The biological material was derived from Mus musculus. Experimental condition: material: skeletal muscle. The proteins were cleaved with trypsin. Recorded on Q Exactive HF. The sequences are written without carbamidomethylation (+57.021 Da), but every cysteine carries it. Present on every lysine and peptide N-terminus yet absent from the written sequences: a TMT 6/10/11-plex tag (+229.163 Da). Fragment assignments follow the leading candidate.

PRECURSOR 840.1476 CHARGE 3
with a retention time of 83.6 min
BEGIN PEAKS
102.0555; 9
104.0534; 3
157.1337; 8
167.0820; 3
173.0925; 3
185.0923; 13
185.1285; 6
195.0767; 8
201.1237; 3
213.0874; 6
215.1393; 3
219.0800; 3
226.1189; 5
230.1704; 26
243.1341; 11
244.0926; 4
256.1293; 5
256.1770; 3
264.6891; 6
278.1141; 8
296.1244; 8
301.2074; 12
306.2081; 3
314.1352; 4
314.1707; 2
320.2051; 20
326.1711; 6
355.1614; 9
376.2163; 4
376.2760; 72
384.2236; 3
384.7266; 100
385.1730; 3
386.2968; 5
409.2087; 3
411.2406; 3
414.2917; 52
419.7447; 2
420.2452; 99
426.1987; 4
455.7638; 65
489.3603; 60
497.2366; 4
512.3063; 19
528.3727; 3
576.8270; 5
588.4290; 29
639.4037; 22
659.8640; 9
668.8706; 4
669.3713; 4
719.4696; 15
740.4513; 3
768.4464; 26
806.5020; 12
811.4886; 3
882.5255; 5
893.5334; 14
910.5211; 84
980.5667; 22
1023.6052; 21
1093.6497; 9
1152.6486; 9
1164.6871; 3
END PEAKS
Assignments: 376.2760: y1, 489.3603: y2, 588.4290: y3, 719.4696: y4, 806.5020: y5, 893.5334: y6, 980.5667: y7, 1093.6497: y8, 1164.6871: y9, 301.2074: b1, 414.2917: b2, 639.4037: b4, 768.4464: b5, 910.5211: b7, 1023.6052: b8, 1152.6486: b9, 386.2968: a2, 740.4513: a5, 882.5255: a7, 157.1337: AI-CO internal, 173.0925: TA internal, 185.1285: AI internal, 201.1237: IS internal, 215.1393: IE-CO internal, 219.0800: SM internal, 226.1189: PQ internal, 243.1341: IE internal, 314.1707: AIE internal, 355.1614: PQE internal, 426.1987: PQEA internal, 497.2366: PQEAA internal, 102.0555: immonium E, 104.0534: immonium M, 230.1704: cleaved tag
Assignment: ALPQEAAIETTAISSSMVIK - high
Modifications: only the fixed ones; Formula: C105[13C]8H194N24[15N]2O35S; Mass error: +3.2 ppm; Explained intensity: 57%; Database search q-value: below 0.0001; Precursor neutral mass: 2517.421 Da